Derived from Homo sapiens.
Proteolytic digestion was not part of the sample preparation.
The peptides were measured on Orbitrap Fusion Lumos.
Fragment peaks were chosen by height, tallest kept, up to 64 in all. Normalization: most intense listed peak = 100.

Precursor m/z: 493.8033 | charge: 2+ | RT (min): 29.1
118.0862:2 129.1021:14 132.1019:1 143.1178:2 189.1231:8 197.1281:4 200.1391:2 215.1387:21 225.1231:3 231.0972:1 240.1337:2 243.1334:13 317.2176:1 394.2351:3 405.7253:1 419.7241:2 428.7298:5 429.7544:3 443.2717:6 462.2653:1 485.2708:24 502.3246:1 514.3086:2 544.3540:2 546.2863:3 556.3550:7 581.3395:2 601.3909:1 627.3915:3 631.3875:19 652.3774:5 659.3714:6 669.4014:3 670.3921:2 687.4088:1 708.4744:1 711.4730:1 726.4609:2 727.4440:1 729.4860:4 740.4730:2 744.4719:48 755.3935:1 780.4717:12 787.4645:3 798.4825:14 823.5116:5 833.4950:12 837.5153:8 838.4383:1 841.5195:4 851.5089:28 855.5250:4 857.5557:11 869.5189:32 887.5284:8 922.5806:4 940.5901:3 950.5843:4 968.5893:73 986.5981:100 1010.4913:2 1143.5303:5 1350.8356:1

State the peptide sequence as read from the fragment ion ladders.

A precursor at m/z 493.8033 with charge 2+ means a neutral mass of 985.592 Da.

Start at 19.018 (water plus a proton) and follow the y series from the C-terminus:
y1 118.0862: +99.0684 = V
y2 189.1231: +71.0369 = A
y3 317.2176: +128.0945 = K
y5 544.3540: +227.1364 = possibly A + R, or L/I + N, or Q + V
y6 631.3875: +87.0335 = S
y7 744.4719: +113.0844 = L/I
y8 857.5557: +113.0838 = L/I
Final y -> MH+: 129.04 = E

b series, read from the N-terminus, beginning at a proton (1.007):
b2 243.1334: +242.1261 = possibly E + L/I, or K + N
b 670.3921: +427.2587 = an unassigned stretch
b 798.4825: +128.0904 = K
b 869.5189: +71.0364 = A
MH+ - H2O - last b ion: 99.07 = V

Combined: ELLS<gap 227.1364>KAV. These steps give only the mass of each gap. Mass does not tell L from I, so L stands for either.

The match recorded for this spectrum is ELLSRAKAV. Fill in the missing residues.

227.1364 Da is RA, whose residues add up to 227.138.
Whole peptide: calculated 985.592 Da, measured 985.592.

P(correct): 99%
Annotation: 118.09 (y(1)), 189.12 (y(2)), 317.22 (y(3)), 544.35 (y(5)), 631.39 (y(6)), 744.47 (y(7)), 857.56 (y(8)), 243.13 (b(2)), 670.39 (b(6)), 798.48 (b(7)), 869.52 (b(8)), 726.46 (y(7)-H2O), 727.44 (y(7)-NH3), 225.12 (b(2)-H2O), 581.34 (b(5)-H2O), 652.38 (b(6)-H2O), 780.47 (b(7)-H2O), 851.51 (b(8)-H2O), 215.14 (a(2)), 841.52 (a(8)), 986.60 (precursor), 443.27 (SRAK internal)